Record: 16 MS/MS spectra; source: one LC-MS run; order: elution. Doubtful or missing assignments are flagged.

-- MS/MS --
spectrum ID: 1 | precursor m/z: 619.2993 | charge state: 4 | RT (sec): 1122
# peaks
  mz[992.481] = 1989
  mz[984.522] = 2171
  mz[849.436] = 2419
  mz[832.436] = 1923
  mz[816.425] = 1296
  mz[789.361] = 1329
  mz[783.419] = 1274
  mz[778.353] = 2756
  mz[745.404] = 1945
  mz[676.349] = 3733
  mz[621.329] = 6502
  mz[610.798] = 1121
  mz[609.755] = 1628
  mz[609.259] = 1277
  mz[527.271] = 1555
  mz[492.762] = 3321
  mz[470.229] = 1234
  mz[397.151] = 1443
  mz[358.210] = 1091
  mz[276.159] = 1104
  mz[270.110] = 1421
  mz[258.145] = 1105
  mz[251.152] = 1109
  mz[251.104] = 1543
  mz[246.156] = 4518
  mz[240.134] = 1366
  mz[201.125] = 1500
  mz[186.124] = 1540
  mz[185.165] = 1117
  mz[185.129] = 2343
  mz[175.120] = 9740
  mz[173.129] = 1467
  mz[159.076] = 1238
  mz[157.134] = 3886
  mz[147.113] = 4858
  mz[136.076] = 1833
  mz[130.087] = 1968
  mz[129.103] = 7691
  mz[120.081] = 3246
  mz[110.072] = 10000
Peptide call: ALLHSSHMYHEAQHSFASHGVK (60%)
Explained peaks:
immonium H: 110.072
immonium F: 120.081
y1-H2O: 129.103
y1-NH3: 130.087
immonium Y: 136.076
y1: 147.113
a2: 157.134
b2: 185.129
y7: 745.404
y8: 832.436

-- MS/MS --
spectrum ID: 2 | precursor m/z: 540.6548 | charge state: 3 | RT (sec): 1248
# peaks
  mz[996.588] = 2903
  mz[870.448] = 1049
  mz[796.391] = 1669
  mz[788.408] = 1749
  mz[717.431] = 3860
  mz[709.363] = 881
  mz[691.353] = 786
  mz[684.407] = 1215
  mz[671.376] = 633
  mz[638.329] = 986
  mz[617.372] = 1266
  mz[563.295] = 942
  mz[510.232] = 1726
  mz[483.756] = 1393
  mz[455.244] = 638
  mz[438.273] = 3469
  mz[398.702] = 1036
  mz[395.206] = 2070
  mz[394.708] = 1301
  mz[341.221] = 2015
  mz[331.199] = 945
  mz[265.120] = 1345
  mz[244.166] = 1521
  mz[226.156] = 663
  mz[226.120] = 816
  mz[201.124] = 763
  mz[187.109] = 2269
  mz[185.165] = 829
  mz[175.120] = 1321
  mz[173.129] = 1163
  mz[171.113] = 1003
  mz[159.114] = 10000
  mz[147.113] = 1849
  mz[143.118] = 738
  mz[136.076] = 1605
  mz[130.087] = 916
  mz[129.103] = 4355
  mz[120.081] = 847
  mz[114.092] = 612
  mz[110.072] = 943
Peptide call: SVSIIVRDPSKPPPK (60%) / SVSLIVRDPSKPPPK (25%)
Explained peaks (top candidate):
y1-H2O: 129.103
y1-NH3: 130.087
y1: 147.113
a2: 159.114
y3++: 171.113
int SI-CO: 173.129
b2: 187.109
int SI: 201.124
y2-H2O: 226.156
y2: 244.166
y3: 341.221
y4: 438.273
y11++: 617.372
y13++: 717.431

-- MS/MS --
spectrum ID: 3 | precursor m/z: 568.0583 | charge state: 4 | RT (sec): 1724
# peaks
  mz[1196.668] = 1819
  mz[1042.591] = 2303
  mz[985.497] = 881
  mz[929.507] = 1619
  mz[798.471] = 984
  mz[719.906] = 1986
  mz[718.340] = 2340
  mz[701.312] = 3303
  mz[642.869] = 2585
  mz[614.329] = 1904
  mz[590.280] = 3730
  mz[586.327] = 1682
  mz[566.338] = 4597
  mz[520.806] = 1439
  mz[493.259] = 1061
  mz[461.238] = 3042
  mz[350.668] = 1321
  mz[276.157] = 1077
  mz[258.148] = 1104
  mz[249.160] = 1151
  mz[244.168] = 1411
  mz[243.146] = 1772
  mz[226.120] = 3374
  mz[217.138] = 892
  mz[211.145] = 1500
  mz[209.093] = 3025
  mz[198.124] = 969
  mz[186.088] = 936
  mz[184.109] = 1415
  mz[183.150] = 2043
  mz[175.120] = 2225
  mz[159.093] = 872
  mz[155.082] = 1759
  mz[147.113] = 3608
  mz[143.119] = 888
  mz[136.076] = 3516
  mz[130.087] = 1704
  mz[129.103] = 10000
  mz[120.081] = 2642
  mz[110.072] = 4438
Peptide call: NKPIILSHHMLPGLQEGQEK (99%)
Modifications: none; Chemical formula: C100H165N29O29S; Precursor mass error: -0.3 ppm; Bonds covered: 10 of 19
Explained peaks:
immonium H: 110.072
y1-H2O: 129.103
y1-NH3: 130.087
y1: 147.113
int PG: 155.082
int PI-CO: 183.150
int GQ: 186.088
int PI: 211.145
b2-NH3: 226.120
b2: 243.146
y2-H2O: 258.148
y2: 276.157
y6-H2O++: 350.668
y4: 461.238
y9++: 493.259
b9++: 520.806
b10++: 586.327
y5: 590.280
b11++: 642.869
y6-NH3: 701.312
y6: 718.340
b13++: 719.906
y9: 985.497

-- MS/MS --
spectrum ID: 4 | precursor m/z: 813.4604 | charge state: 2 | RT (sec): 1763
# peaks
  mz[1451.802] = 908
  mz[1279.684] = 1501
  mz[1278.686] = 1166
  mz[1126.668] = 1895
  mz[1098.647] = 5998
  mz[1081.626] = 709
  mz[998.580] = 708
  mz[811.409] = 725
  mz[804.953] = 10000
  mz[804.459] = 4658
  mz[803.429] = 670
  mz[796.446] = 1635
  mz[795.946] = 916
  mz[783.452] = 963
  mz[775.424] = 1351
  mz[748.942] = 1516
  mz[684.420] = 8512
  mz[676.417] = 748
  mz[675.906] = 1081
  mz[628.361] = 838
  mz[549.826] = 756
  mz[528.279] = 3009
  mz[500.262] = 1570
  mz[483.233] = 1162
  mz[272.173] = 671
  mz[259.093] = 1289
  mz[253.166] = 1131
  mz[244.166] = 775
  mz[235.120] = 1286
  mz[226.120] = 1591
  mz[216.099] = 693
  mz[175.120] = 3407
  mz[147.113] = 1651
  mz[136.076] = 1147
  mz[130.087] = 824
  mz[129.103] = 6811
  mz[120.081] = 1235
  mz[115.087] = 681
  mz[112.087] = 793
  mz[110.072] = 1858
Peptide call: EELRPLLFKPNNR (99%)
Modifications: none; Chemical formula: C73H120N22O20; Precursor mass error: +0.8 ppm; Bonds covered: 7 of 12
Explained peaks:
immonium R-NH3: 112.087
immonium F: 120.081
y1: 175.120
b2: 259.093
y4-NH3: 483.233
y4: 500.262
b4: 528.279
y9++: 549.826
y5: 628.361
y11-NH3++: 675.906
y11++: 684.420
y12++: 748.942
y6: 775.424
parent-H2O++: 804.459
parent-NH3++: 804.953
b8: 998.580
y9-NH3: 1081.626
y9: 1098.647
b9: 1126.668
b12: 1451.802

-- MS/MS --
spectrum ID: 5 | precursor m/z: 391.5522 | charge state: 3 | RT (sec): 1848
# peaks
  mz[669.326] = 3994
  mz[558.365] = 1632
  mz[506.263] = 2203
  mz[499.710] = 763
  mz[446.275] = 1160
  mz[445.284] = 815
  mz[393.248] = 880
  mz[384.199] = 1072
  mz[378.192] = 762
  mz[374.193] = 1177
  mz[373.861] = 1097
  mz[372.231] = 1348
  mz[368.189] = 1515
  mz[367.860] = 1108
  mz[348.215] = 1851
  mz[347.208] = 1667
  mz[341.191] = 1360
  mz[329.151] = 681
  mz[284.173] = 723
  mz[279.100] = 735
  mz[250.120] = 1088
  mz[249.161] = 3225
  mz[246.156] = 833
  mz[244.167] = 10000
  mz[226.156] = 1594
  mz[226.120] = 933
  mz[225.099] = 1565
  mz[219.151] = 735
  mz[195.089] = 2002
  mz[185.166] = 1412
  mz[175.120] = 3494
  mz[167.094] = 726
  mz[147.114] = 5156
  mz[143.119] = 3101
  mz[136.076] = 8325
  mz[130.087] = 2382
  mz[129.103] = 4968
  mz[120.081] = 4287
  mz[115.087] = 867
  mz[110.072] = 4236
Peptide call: NYISHLLNAK (60%) / NYISHILNAK (25%)
Explained peaks (top candidate):
immonium H: 110.072
y1-H2O: 129.103
y1-NH3: 130.087
immonium Y: 136.076
y1: 147.114
a2: 250.120
y6++: 348.215
y4: 445.284
y5: 558.365

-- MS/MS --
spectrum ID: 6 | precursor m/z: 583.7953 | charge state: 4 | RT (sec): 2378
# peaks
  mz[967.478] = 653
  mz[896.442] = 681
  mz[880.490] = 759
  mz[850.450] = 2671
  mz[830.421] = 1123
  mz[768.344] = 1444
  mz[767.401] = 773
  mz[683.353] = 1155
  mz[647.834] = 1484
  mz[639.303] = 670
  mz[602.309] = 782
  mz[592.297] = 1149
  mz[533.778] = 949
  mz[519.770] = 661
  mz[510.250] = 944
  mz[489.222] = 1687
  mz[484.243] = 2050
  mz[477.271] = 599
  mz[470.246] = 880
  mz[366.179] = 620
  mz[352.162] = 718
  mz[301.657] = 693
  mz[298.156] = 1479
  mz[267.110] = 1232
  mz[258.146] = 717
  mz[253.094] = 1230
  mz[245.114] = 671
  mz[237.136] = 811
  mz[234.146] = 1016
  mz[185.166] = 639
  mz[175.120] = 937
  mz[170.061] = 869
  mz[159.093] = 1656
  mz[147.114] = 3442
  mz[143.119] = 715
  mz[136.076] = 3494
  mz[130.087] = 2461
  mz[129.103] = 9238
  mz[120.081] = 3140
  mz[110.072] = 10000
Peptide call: HDVHLVEHVLDAAKEEYAEK (99%)
Modifications: none; Chemical formula: C103H158N28O34; Precursor mass error: +1.1 ppm; Bonds covered: 13 of 19
Explained peaks:
immonium H: 110.072
y1-H2O: 129.103
y1-NH3: 130.087
immonium Y: 136.076
y1: 147.114
int VH: 237.136
b4++: 245.114
b2: 253.094
y2-H2O: 258.146
int EH: 267.110
b5++: 301.657
b3: 352.162
int VEH: 366.179
b8++: 484.243
b4: 489.222
b9++: 533.778
b5: 602.309
y5: 639.303
b11++: 647.834
b12++: 683.353
y6: 768.344
b7: 830.421
y7: 896.442
b8: 967.478

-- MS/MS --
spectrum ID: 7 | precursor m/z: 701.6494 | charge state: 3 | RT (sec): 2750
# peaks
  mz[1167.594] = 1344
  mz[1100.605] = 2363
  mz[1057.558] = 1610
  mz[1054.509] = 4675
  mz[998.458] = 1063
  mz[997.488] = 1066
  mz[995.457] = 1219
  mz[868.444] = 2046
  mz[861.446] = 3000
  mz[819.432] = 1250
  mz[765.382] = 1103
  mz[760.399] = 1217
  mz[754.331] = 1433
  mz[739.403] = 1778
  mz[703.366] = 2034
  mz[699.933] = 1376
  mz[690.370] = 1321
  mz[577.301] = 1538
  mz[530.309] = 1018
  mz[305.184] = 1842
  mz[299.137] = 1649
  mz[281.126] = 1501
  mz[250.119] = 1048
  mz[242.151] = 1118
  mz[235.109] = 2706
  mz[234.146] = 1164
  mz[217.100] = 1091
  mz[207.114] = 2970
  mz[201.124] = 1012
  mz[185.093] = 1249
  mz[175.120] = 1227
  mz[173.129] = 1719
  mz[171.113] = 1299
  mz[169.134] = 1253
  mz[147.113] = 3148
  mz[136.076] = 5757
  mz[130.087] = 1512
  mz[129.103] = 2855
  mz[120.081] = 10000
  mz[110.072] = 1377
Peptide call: NYVDM(+15.99)DEYPVTTELQNR (90%)
Modifications: oxidation on M5; Chemical formula: C89H135N23O34S; Precursor mass error: +0.1 ppm; Bonds covered: 5 of 16
Explained peaks:
immonium Y: 136.076
y1: 175.120
a2: 250.119
y4: 530.309
y6: 760.399
y7: 861.446
y9: 1057.558
Apparently also in the isolation window: FSLGEESTFVASK/2 at m/z 701.35, with y1 147.113, y2 234.146, b2 235.109, y3 305.184, y7 739.403, y8 868.444, y9 997.488, b9 998.458, y10 1054.509, y11 1167.594

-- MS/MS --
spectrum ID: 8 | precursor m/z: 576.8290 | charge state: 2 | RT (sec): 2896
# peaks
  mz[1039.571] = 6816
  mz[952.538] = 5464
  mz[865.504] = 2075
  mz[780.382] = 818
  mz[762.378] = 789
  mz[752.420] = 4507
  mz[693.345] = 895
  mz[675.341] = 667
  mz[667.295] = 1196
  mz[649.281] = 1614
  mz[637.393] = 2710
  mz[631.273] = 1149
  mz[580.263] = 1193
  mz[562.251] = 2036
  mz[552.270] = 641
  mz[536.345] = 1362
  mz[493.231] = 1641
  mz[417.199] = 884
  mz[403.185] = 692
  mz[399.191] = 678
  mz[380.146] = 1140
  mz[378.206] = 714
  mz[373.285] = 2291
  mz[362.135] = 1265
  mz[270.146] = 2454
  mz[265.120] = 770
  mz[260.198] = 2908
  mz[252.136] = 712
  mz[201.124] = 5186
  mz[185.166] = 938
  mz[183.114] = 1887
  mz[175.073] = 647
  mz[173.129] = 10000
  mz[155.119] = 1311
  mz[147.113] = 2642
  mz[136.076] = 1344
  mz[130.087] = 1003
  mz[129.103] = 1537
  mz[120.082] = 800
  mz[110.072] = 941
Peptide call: ISSLDTYILK (99%)
Modifications: none; Chemical formula: C53H89N11O17; Precursor mass error: -0.3 ppm; Bonds covered: 9 of 9
Explained peaks:
y1-H2O: 129.103
y1-NH3: 130.087
immonium Y: 136.076
y1: 147.113
a2: 173.129
int SS: 175.073
b2-H2O: 183.114
b2: 201.124
y2: 260.198
int TY: 265.120
b3-H2O: 270.146
int DTY-H2O: 362.135
y3: 373.285
int TYI: 378.206
int DTY: 380.146
int SSLD: 403.185
int SLDT: 417.199
int LDTY: 493.231
y4: 536.345
y5: 637.393
y6: 752.420
b7: 780.382
y7: 865.504
y8: 952.538
y9: 1039.571

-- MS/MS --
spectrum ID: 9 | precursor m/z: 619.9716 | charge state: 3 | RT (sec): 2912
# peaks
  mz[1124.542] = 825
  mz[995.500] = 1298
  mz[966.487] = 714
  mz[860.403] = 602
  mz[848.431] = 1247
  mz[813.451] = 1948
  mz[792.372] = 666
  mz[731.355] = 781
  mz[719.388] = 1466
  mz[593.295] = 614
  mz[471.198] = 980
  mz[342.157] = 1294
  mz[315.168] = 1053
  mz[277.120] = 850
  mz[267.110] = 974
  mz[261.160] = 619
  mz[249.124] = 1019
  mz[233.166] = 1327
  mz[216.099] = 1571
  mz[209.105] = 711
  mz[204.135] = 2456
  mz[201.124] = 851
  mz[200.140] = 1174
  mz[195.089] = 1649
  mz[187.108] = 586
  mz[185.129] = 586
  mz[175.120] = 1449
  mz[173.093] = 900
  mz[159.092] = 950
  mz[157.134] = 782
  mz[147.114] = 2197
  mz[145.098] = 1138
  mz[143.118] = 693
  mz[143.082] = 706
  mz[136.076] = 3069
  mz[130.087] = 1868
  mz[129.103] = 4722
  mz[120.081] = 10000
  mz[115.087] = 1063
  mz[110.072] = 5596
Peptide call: AAGVDVMTFGQYMRPSK (60%)
Explained peaks:
a2: 115.087
immonium F: 120.081
y1-H2O: 129.103
y1-NH3: 130.087
immonium Y: 136.076
b2: 143.082
y1: 147.114
y8: 966.487

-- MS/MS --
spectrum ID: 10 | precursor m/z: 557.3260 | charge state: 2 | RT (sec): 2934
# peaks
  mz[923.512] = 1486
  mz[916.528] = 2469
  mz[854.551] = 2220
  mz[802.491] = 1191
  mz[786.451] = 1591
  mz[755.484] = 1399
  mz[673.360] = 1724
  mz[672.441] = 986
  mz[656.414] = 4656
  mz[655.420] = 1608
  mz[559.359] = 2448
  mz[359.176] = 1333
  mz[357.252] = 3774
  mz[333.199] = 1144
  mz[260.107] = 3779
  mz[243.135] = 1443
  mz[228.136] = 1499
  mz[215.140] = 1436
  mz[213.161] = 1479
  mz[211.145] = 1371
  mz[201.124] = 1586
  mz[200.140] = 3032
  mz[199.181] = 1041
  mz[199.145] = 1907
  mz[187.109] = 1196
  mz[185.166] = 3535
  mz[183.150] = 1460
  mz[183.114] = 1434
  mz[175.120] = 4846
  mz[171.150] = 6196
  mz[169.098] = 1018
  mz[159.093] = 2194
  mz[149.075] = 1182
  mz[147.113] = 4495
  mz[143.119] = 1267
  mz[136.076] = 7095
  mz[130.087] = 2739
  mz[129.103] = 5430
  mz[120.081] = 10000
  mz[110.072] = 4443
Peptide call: MQVVPLLASR (99%)
Modifications: none; Chemical formula: C49H88N14O13S; Precursor mass error: -0.1 ppm; Bonds covered: 5 of 9
Explained peaks:
y1: 175.120
b2: 260.107
b3: 359.176
y5: 559.359
y6: 656.414
y7: 755.484
y8: 854.551

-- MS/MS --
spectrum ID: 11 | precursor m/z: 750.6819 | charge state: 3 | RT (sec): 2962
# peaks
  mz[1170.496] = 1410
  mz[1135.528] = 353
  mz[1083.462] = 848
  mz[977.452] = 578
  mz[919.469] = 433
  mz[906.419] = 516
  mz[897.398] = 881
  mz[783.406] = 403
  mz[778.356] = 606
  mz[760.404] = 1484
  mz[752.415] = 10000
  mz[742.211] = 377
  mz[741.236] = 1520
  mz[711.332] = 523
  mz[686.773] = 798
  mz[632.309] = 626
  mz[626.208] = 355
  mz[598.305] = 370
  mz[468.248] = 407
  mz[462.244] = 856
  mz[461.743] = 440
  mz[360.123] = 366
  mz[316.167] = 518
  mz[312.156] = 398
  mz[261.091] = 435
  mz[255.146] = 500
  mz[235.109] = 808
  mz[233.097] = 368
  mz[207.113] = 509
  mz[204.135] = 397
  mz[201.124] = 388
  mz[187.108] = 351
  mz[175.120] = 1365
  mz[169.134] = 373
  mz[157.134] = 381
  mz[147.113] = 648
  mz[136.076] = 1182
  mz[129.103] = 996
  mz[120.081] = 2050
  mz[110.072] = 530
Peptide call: LSETAEAAEAAASAAQTMNEQR (90%)
Modifications: none; Chemical formula: C89H148N28O38S; Precursor mass error: +0.4 ppm; Bonds covered: 6 of 21
Explained peaks:
y1: 175.120
b2: 201.124
b3-H2O: 312.156
y6: 778.356
y7: 906.419
y8: 977.452
y10: 1135.528

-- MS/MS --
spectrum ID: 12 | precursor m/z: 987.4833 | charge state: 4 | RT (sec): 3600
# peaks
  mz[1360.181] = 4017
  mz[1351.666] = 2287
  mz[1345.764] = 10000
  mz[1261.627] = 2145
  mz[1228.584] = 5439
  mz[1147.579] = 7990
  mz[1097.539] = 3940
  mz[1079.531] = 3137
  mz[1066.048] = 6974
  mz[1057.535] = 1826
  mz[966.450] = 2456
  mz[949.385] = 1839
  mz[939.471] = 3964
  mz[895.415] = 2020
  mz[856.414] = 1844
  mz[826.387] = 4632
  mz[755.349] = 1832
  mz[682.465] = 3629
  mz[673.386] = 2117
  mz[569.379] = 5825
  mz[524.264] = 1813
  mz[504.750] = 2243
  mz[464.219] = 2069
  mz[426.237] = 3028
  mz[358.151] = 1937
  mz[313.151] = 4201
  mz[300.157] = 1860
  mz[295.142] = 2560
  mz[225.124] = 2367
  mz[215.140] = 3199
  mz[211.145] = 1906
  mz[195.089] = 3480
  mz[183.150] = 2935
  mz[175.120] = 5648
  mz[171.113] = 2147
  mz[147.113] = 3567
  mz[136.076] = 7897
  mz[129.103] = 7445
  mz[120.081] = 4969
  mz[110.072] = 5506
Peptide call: LQHNFDAISAMPTNLYGTNDNFHPENSHVLPALLR (90%)
Modifications: none; Chemical formula: C175H264N50O53S; Precursor mass error: -4.5 ppm; Bonds covered: 11 of 34
Explained peaks:
immonium H: 110.072
immonium F: 120.081
immonium Y: 136.076
y1: 175.120
int LP-CO: 183.150
int LP: 211.145
b2-NH3: 225.124
int PTN-H2O: 295.142
int DAI: 300.157
int PTN: 313.151
int PTNL: 426.237
b9-H2O++: 504.750
y5: 569.379
y12++: 673.386
y6: 682.465
b6: 755.349
b7: 826.387
b8: 939.471
y19-NH3++: 1057.535
y19++: 1066.048
b10-H2O: 1079.531
b10: 1097.539
y20++: 1147.579
b11: 1228.584
y12: 1345.764
y24-NH3++: 1351.666
y24++: 1360.181

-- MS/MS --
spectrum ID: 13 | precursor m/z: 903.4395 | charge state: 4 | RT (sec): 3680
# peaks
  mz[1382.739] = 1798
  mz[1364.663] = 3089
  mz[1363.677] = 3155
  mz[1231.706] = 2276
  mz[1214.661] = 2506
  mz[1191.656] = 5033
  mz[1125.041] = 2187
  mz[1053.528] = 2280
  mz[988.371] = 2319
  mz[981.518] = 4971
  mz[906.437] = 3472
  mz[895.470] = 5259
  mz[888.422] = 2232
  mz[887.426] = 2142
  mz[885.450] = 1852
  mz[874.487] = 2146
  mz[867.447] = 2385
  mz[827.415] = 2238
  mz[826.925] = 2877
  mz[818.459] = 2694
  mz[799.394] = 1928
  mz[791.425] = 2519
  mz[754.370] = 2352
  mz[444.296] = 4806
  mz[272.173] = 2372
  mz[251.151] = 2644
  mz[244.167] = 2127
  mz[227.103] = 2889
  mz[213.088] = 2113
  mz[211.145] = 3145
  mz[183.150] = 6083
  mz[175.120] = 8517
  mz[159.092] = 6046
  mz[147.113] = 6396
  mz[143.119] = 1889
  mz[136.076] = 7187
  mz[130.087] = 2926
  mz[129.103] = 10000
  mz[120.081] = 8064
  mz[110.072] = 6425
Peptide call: IHDLIGIHTDVPAPDM(+15.99)GTNPQTM(+15.99)AWILDEYSK (90%)
Modifications: oxidation on M16 and oxidation on M23; Chemical formula: C159H244N40O52S2; Precursor mass error: +4.7 ppm; Bonds covered: 8 of 31
Explained peaks:
immonium H: 110.072
y1-H2O: 129.103
y1-NH3: 130.087
immonium Y: 136.076
y1: 147.113
immonium W: 159.092
b2: 251.151
y6: 754.370
y13++: 799.394
y7: 867.447
y8: 1053.528
b11: 1214.661
b13: 1382.739

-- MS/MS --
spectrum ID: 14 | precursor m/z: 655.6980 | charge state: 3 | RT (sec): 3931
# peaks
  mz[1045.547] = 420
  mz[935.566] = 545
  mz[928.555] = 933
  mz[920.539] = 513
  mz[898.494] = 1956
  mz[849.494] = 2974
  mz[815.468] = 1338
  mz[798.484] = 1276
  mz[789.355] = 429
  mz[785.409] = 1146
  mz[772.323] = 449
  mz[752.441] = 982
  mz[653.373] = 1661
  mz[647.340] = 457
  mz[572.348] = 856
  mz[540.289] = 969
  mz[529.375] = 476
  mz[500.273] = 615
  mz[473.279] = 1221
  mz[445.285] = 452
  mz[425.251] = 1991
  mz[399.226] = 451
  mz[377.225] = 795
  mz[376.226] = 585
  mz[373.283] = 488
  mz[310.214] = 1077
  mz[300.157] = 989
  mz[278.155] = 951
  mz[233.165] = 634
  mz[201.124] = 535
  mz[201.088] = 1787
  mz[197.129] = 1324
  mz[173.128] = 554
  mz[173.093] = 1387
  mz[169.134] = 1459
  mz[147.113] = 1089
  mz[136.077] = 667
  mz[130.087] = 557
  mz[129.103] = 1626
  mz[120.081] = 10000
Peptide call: AEVVKEELFAPVLYVMK (99%)
Modifications: none; Chemical formula: C93H149N19O25S; Precursor mass error: +1.5 ppm; Bonds covered: 13 of 16
Explained peaks:
immonium F: 120.081
y1-H2O: 129.103
y1-NH3: 130.087
immonium Y: 136.077
y1: 147.113
int PV-CO: 169.134
a2: 173.093
int PV: 197.129
b2: 201.088
y2: 278.155
b3: 300.157
int PVL: 310.214
int VLY: 376.226
y3: 377.225
b4: 399.226
y7++: 425.251
int PVLY: 473.279
int KEEL: 500.273
y4: 540.289
int PVLYV: 572.348
y5: 653.373
y6: 752.441
b7: 785.409
y7: 849.494
b8: 898.494
y8: 920.539
Apparently also in the isolation window: FINDNQGFVLGNDGVLLK/3 at m/z 655.01, with y3 373.283, y5 529.375, b7 789.355, y8 815.468, y9 928.555

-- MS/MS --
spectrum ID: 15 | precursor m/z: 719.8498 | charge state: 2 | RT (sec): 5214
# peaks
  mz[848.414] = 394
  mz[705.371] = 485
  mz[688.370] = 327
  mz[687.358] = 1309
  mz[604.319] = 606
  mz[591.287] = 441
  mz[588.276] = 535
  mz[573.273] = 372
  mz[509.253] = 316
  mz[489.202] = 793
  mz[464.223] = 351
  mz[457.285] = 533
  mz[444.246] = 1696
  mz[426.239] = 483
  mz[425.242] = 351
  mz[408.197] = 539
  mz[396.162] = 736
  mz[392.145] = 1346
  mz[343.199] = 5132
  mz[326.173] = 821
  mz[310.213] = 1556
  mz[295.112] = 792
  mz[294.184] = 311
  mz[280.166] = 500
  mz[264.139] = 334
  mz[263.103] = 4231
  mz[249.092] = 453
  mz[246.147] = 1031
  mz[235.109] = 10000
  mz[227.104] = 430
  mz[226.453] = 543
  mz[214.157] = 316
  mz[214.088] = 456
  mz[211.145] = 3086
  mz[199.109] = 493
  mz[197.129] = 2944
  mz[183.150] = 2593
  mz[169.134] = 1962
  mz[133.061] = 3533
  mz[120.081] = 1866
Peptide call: DFEPVLFM(+15.99)TPLN (99%)
Modifications: oxidation on M8; Chemical formula: C67H99N13O20S; Precursor mass error: +0.0 ppm; Bonds covered: 9 of 11
Explained peaks:
immonium F: 120.081
y1: 133.061
int PV-CO: 169.134
int PL-CO: 183.150
int PV: 197.129
int TP: 199.109
int PL: 211.145
int EP: 227.104
a2: 235.109
y2: 246.147
int M(+15.99)T: 249.092
b2: 263.103
int FM(+15.99): 295.112
int PVL: 310.213
y3-NH3: 326.173
y3: 343.199
b3: 392.145
int FM(+15.99)T: 396.162
int LFM(+15.99): 408.197
y4-H2O: 426.239
y4: 444.246
int PVLF: 457.285
b4: 489.202
y5-H2O: 573.273
b5: 588.276
y5: 591.287
int PVLFM(+15.99): 604.319
int PVLFM(+15.99)T: 705.371
b7: 848.414

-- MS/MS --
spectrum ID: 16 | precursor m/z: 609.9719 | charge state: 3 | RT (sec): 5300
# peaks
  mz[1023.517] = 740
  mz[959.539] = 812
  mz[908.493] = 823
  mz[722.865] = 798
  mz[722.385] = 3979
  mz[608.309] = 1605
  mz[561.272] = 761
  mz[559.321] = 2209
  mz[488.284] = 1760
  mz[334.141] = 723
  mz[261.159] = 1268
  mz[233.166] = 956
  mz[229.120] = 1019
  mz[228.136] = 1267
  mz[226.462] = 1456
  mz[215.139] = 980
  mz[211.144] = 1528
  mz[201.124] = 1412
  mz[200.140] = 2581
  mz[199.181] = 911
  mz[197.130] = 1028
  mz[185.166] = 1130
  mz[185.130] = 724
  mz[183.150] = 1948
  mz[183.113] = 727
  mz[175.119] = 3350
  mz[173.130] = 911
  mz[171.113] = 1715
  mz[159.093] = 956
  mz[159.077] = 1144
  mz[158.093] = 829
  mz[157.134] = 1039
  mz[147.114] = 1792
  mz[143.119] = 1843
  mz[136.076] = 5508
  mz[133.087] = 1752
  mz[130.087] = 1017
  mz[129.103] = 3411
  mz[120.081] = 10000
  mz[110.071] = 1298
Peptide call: NLFDAMLDSVYAALER (99%)
Modifications: none; Chemical formula: C81H126N20O26S; Precursor mass error: +3.6 ppm; Bonds covered: 8 of 15
Explained peaks:
immonium F: 120.081
immonium Y: 136.076
int AL-CO: 157.134
y1-NH3: 158.093
y1: 175.119
int AL: 185.130
a2: 200.140
int LD-CO: 201.124
b2: 228.136
int LD: 229.120
int LF-CO: 233.166
int LF: 261.159
int FDA: 334.141
y4: 488.284
y5: 559.321
b5: 561.272
y6: 722.385
y8: 908.493
y9: 1023.517

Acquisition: Protease for the digest: trypsin. How were the ions fragmented? By HCD.